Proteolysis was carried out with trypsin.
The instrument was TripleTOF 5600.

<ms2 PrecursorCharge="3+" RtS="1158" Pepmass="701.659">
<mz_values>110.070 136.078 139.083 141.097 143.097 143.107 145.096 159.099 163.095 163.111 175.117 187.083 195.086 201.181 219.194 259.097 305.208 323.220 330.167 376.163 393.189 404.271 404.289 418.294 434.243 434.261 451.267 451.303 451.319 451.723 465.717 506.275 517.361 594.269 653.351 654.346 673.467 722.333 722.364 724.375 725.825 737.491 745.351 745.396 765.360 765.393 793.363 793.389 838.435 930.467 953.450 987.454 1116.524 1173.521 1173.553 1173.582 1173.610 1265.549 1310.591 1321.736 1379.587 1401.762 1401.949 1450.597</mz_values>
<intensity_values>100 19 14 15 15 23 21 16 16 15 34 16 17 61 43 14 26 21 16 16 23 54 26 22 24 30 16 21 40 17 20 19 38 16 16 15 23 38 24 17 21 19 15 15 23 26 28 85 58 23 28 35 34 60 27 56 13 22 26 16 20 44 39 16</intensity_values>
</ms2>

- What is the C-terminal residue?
  Arginine, written R.

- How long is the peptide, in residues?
  It contains 16 residues.

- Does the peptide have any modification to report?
  Yes. To be listed: an iTRAQ 8-plex tag on the N-terminus and carbamidomethylation on C2.

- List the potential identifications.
  (itraq8)-EC(cam)AGAHGYDNAFLSMR (confidence 0.99)

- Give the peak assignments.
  {"175.12": "y1", "393.19": "y3", "506.28": "y4", "653.35": "y5", "724.38": "y6", "838.44": "y7", "953.45": "y8", "1116.52": "y9", "1173.52": "y10", "1310.59": "y11", "434.26": "b1", "722.33": "b4", "793.39": "b5", "465.72": "b6^2+", "987.45": "b7", "1265.55": "b9", "1379.59": "b10", "725.83": "b11^2+", "376.16": "y3-17", "195.09": "int HG", "110.07": "Imm-H", "136.08": "Imm-Y"}

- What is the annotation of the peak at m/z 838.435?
  The ion y7 accounts for m/z 838.435: the last 7 residues (NAFLSMR), charge 1+.

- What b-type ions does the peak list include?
  b1, b4, b5, b6, b7, b9, b10 and b11.